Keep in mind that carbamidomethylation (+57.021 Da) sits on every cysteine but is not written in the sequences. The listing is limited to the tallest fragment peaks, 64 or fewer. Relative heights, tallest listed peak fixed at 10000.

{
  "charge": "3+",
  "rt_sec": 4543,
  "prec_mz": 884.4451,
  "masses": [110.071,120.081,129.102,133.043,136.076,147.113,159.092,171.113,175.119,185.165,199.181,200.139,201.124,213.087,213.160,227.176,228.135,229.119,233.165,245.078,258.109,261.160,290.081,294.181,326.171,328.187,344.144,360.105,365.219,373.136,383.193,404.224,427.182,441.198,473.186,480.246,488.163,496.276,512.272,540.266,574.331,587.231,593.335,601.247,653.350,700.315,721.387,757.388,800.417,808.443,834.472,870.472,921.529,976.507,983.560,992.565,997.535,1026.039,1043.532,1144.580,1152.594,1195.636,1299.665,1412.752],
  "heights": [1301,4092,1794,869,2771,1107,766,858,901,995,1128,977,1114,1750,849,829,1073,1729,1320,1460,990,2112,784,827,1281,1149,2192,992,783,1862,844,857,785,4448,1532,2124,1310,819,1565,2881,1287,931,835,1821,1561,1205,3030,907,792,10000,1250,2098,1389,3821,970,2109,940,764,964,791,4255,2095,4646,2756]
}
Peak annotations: [(808.44, "y8"), (1299.67, "y12"), (441.20, "int(PDLD)"), (1152.59, "y11"), (120.08, "imm(F)"), (976.51, "y18 2+"), (540.27, "int(PDLDV)"), (1412.75, "y13"), (344.14, "b3"), (261.16, "int(LF)"), (992.57, "y10"), (870.47, "y16 2+"), (373.14, "int(DEQ)"), (601.25, "b5"), (213.09, "int(PD)"), (229.12, "b2"), (653.35, "int(PDLDVL)"), (473.19, "b4"), (245.08, "int(DE)"), (921.53, "y9"), (233.17, "int(LF-CO)"), (488.16, "int(DDEQ)"), (110.07, "imm(H)"), (574.33, "y6"), (326.17, "int(PDL)"), (700.32, "b6"), (328.19, "int(LDV)"), (201.12, "a2"), (228.14, "int(QV)"), (185.17, "int(VL-CO)"), (360.11, "int(DDE)"), (258.11, "int(EQ)"), (200.14, "int(QV-CO)"), (175.12, "y1"), (133.04, "imm(C(cam))"), (171.11, "int(GL)"), (404.22, "y4"), (213.16, "int(VL)"), (1026.04, "y19 2+")]
Call: LDDEQVPDLDVLFCALPHGLTAGR, near certain
Modifications: only the fixed ones
Cleavages seen: 15 of 23
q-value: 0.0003
Residues the ladder does not order: L1-D2, P7-D8, L9-V11, P17-H18, G19-L20, T21-G23

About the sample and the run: The proteins had been digested by trypsin. Note that the data were acquired on Orbitrap Exploris 480 with HCD fragmentation.